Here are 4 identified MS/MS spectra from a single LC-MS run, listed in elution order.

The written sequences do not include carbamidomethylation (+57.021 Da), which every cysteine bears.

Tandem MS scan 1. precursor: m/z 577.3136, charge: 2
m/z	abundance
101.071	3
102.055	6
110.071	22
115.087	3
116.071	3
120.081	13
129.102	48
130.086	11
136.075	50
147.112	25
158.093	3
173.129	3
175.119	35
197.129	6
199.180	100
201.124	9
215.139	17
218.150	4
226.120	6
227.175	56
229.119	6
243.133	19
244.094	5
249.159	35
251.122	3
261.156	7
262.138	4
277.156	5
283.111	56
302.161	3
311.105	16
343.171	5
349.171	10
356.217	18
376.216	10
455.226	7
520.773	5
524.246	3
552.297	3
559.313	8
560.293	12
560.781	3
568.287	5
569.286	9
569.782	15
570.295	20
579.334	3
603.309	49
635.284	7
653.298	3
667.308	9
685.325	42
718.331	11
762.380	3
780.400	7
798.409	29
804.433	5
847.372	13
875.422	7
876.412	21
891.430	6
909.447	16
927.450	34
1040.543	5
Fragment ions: 101.07 is immonium Q, 102.06 is immonium E, 110.07 is immonium H, 129.10 is y1-H2O, 130.09 is y1-NH3, 147.11 is y1, 199.18 is a2, 201.12 is int(LN[+0.9840]-CO), 215.14 is int(LE-CO), 227.18 is b2, 229.12 is int(LN[+0.9840]), 243.13 is int(LE), 356.22 is b3, 376.22 is y3, 455.23 is y8-H2O²⁺, 520.77 is y9²⁺, 570.30 is y5, 667.31 is y6-H2O, 685.33 is y6, 780.40 is y7-H2O, 798.41 is y7, 909.45 is y8-H2O, 927.45 is y8, 1040.54 is y9
Putative peptide: LLELN[+0.9840]GHTQK (confidence 0.99)
PTMs: deamidation on N5; Molecular formula: C50H84N14O17; Share of listed intensity explained: 53%; Organism: Homo sapiens; Observed mass: 1152.613 Da

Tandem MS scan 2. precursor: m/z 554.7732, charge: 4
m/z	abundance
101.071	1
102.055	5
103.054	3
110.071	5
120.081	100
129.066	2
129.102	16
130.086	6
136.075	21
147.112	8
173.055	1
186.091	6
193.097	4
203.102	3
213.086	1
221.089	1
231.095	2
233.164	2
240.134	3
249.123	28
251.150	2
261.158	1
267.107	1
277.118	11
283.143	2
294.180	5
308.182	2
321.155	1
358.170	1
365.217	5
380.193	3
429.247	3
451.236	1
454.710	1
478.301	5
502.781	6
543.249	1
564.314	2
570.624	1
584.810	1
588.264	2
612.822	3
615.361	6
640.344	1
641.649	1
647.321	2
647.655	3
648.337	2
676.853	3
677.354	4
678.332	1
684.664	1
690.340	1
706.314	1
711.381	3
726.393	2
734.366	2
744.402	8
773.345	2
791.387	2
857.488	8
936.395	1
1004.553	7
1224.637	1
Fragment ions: 101.07 is int(GA-CO), 102.06 is immonium E, 110.07 is immonium H, 120.08 is immonium F, 129.07 is int(GA), 129.10 is y1-H2O, 130.09 is y1-NH3, 136.08 is immonium Y, 147.11 is y1, 173.06 is int(N[+0.9840]G), 193.10 is int(GY-CO), 203.10 is int(ET-CO), 213.09 is int(ET-H2O), 221.09 is int(GY), 231.10 is int(ET), 233.16 is int(FL-CO), 249.12 is a2, 251.15 is int(HL), 261.16 is int(FL), 267.11 is int(EH), 277.12 is b2, 294.18 is y2, 308.18 is y5²⁺, 358.17 is int(KNN[+0.9840]), 365.22 is y3, 380.19 is int(LEH), 429.25 is y7²⁺, 478.30 is y4, 502.78 is y8²⁺, 570.62 is y15³⁺, 612.82 is y10²⁺, 615.36 is y5, 647.32 is y17³⁺, 647.66 is y17³⁺ 13C, 648.34 is y11²⁺, 676.85 is y12²⁺, 677.35 is y12²⁺ 13C, 690.34 is y18³⁺, 726.39 is y6-H2O, 734.37 is y13²⁺, 744.40 is y6, 791.39 is y14²⁺, 857.49 is y7, 1004.55 is y8, 1224.64 is y10
Putative peptide: FETEKNN[+0.9840]GAGYFLEHLAFK (confidence 0.95)
PTMs: deamidation on N7; Molecular formula: C103H146N24O31; Share of listed intensity explained: 90%; Organism: Homo sapiens; Observed mass: 2215.064 Da

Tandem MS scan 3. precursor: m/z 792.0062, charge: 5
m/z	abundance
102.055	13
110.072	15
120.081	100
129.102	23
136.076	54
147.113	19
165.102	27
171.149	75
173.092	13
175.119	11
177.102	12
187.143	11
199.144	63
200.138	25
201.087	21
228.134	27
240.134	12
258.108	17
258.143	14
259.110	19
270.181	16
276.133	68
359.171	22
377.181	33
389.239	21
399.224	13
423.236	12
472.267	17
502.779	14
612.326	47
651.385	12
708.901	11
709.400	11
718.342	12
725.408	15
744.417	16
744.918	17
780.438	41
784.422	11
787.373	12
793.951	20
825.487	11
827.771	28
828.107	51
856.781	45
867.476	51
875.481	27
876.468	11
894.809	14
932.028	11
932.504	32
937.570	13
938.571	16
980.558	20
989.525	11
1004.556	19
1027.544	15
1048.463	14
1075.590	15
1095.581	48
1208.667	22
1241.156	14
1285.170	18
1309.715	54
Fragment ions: 102.06 is immonium E, 110.07 is immonium H, 120.08 is immonium F, 129.10 is y1-H2O, 136.08 is immonium Y, 147.11 is y1, 171.15 is a2, 173.09 is int(AE-CO), 199.14 is b2, 200.14 is int(IN-CO), 201.09 is int(AE), 228.13 is int(IN), 258.11 is int(AEG), 258.14 is y2-H2O, 270.18 is b3, 389.24 is y3, 399.22 is b4, 502.78 is y8²⁺, 651.39 is y11²⁺, 708.90 is y12²⁺, 709.40 is y12²⁺ 13C, 718.34 is b7, 744.42 is y13²⁺, 744.92 is y13²⁺ 13C, 787.37 is b8-H2O, 793.95 is y14²⁺, 827.77 is y21³⁺, 828.11 is y21³⁺ 13C, 856.78 is y22³⁺, 875.48 is y15²⁺, 932.03 is y16²⁺, 932.50 is y24³⁺, 1004.56 is y8, 1027.54 is y27³⁺, 1048.46 is b11, 1075.59 is y9, 1241.16 is y21²⁺
Putative peptide: VVAEGFDSAN[+0.9840]GINISPDDKYIYVADILAHEIHVLEK (confidence 0.95)
PTMs: deamidation on N10; Molecular formula: C179H275N43O58; Share of listed intensity explained: 59%; Organism: Homo sapiens; Observed mass: 3954.995 Da
Probably co-isolated: FQTIDLSPFLFTR (2+), giving 175.12 is y1, 276.13 is b2, 377.18 is b3, 423.24 is y3, 780.44 is y6, 867.48 is y7, 980.56 is y8, 1095.58 is y9, 1208.67 is y10, 1309.72 is y11

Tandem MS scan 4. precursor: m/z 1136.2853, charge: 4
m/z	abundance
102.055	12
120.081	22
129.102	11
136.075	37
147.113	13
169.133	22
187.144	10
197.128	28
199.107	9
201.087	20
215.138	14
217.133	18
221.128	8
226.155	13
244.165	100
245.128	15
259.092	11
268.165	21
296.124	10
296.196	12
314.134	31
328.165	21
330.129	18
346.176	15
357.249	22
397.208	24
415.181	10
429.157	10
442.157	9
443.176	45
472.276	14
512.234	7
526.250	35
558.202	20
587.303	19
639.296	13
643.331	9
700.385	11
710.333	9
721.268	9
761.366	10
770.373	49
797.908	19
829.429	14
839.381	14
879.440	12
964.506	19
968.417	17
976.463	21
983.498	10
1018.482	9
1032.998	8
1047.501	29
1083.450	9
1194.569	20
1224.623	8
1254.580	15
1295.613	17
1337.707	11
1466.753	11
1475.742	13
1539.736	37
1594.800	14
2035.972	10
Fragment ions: 102.06 is immonium E, 120.08 is immonium F, 129.10 is y1-H2O, 136.08 is immonium Y, 147.11 is y1, 187.14 is a2, 197.13 is b2-H2O, 199.11 is int(PT), 201.09 is int(EA), 215.14 is b2, 217.13 is int(PF-CO), 226.16 is y2-H2O, 244.17 is y2, 245.13 is int(PF), 259.09 is int(EE), 268.17 is int(PVA), 296.12 is int(DPT-H2O), 296.20 is b3-H2O, 314.13 is int(DPT), 328.17 is int(PFT-H2O), 330.13 is int(EEA), 346.18 is int(PFT), 357.25 is y3, 397.21 is int(EPVA), 442.16 is int(YYD), 443.18 is int(PTDE), 472.28 is y4, 526.25 is int(PVAEE), 587.30 is y5, 639.30 is int(PTDEPV), 643.33 is b6, 700.39 is y6, 761.37 is y13-H2O²⁺, 770.37 is y13²⁺, 797.91 is b14²⁺, 829.43 is y7, 879.44 is b15²⁺, 964.51 is b9, 976.46 is y8, 983.50 is y9-CH4SO, 1018.48 is b17²⁺, 1033.00 is y18²⁺, 1047.50 is y9, 1194.57 is y10, 1224.62 is b11, 1295.61 is y11, 1337.71 is b12, 1466.75 is b13, 1475.74 is y13-CH4SO, 1539.74 is y13, 1594.80 is b14, 2035.97 is b17
Putative peptide: ITVEEALAHPYLEQYYDPTDEPVAEEPFTFAM[+15.9949]ELDDLPK (confidence 0.99)
PTMs: oxidation on M32; Molecular formula: C207H301N43O70S; Share of listed intensity explained: 87%; Organism: Homo sapiens; Observed mass: 4541.112 Da

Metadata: This one is from Homo sapiens. Digestion protease: trypsin. Fragment ions were generated by HCD.